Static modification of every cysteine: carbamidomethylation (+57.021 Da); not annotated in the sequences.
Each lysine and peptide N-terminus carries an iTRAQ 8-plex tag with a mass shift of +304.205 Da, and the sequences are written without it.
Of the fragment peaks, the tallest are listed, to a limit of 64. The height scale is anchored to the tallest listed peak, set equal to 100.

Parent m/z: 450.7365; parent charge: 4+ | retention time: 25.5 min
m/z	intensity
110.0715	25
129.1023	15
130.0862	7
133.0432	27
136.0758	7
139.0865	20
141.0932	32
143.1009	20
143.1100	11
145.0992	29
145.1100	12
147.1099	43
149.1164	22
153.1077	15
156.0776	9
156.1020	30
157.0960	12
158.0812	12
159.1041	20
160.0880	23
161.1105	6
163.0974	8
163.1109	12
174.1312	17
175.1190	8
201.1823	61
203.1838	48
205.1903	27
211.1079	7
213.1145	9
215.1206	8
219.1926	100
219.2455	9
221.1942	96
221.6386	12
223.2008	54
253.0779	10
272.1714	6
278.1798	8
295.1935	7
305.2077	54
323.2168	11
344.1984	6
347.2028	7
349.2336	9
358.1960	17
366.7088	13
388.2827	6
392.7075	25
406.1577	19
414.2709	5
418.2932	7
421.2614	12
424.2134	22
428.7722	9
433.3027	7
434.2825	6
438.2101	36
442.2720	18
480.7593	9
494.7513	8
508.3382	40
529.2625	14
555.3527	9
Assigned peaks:
508.3382: y2+
442.2720: b1+
221.6386: b1++
555.3527: b2+
278.1798: b2++
358.1960: b3++
438.2101: b4++
494.7513: b5++
433.3027: y1-H2O+
529.2625: b6-H2O++
414.2709: a1+
110.0715: imm. H
133.0432: imm. C(cam)
Assignment: HLCCLSGCGK (probable)
Modified residues: only the fixed ones
Monoisotopic mass: 1798.9102 Da
Measured neutral mass: 1798.917 Da
Order taken from the database: S6-C8, G9-K10

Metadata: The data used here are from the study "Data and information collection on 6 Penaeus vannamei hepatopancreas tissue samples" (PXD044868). The analysed material came from Penaeus vannamei. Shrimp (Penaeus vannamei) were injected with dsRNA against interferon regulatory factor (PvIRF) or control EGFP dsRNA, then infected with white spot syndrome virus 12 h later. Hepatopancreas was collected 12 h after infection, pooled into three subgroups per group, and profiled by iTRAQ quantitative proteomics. The sample: material: hepatopancreas; treatment: white spot syndrome virus infection; time: 12 h post infection. Digestion protease: trypsin. Mass spectrometer: Q Exactive HF.